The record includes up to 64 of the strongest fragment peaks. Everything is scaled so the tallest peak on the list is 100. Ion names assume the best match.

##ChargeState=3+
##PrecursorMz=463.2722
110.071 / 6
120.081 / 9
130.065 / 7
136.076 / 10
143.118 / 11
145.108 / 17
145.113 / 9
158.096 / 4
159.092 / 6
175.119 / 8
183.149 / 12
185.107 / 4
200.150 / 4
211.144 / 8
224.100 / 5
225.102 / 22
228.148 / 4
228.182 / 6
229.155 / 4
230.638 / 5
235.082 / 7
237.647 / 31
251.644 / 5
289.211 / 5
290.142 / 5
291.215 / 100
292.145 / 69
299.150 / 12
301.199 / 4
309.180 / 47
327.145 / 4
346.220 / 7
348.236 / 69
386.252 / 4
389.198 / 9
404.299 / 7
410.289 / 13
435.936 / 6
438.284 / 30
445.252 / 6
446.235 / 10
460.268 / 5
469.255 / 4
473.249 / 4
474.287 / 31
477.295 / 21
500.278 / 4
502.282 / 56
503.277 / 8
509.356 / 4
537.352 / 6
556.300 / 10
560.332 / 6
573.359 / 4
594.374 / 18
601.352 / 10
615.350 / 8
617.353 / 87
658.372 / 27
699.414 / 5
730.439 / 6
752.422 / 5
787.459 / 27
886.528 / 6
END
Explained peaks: {"y1": 291.215, "y4": 617.353, "b1": 292.145, "b3": 502.282, "y4++": 309.180, "a3": 474.287, "b3-CH4SO": 438.284, "b5": 658.372, "y6": 787.459, "y2": 477.295, "b5-CH4SO": 594.374, "whole tag": 145.108, "int. PL-CO": 183.149, "b4": 601.352, "b2": 389.198, "int. PL": 211.144, "y3": 560.332, "y5": 730.439, "W immonium": 159.092, "y7": 886.528, "b4-CH4SO": 537.352, "y2-NH3": 460.268, "y2-NH3++": 230.638, "a4": 573.359, "int. GT[Dehydrated]W": 327.145}
Assignment: [iTRAQ4plex]-M[Oxidation]PLVGLGT[Dehydrated]WK[iTRAQ4plex]
Reliability: tentative
Runners-up: [iTRAQ4plex]-M[Oxidation]PIVGLGT[Dehydrated]WK[iTRAQ4plex] [tentative]
Leucine and isoleucine cannot be told apart here.
Measured neutral mass: 1386.795 Da

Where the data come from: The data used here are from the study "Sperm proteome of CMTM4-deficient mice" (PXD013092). organism=Mus musculus. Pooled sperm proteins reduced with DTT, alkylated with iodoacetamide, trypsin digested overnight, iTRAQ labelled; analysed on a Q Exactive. Sample conditions: material: sperm; itraq mix: Cmtm4 knockout and wild type. Digestion was done with trypsin. Which instrument? Q Exactive.